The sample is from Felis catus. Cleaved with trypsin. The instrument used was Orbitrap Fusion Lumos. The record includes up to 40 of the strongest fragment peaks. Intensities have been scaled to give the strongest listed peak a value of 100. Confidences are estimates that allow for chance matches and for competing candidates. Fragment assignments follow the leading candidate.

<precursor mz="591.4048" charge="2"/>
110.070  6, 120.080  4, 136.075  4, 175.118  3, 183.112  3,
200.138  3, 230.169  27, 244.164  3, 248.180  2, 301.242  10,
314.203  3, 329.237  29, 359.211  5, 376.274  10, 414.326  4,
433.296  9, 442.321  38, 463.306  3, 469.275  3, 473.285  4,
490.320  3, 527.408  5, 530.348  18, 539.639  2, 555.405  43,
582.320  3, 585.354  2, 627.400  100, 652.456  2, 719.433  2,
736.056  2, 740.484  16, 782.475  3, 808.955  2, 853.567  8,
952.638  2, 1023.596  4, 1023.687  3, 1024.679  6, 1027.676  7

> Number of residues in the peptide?
Residues: 7.

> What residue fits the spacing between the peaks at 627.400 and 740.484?
The spacing comes out at 113.084. That corresponds to leucine or isoleucine (L/I), residue mass 113.084.

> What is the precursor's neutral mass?
The calculation (m/z − 1.00728) × 2 returns 1180.795 Da.

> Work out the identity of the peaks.
376.274: y1, 433.296: y2, 530.348: y3, 627.400: y4, 314.203: y4 2+, 740.484: y5, 853.567: y6, 329.237: b1, 442.321: b2, 555.405: b3, 652.456: b4, 301.242: a1, 414.326: a2, 527.408: a3, 230.169: cleaved tag

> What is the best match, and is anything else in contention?
[TMT6plex]-VILPPGK[TMT6plex]
Estimated confidence: 0.99

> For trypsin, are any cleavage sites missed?
Count: 0.

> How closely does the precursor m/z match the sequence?
Calc. m/z 591.4047, error +0.1 ppm.

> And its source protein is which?
Elongation factor Tu (TUFM, A0ABI7Z494), residues 660 to 666.

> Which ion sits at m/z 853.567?
m/z 853.567 is assigned as y6, that is, the last 6 residues (ILPPGK), charge 1+.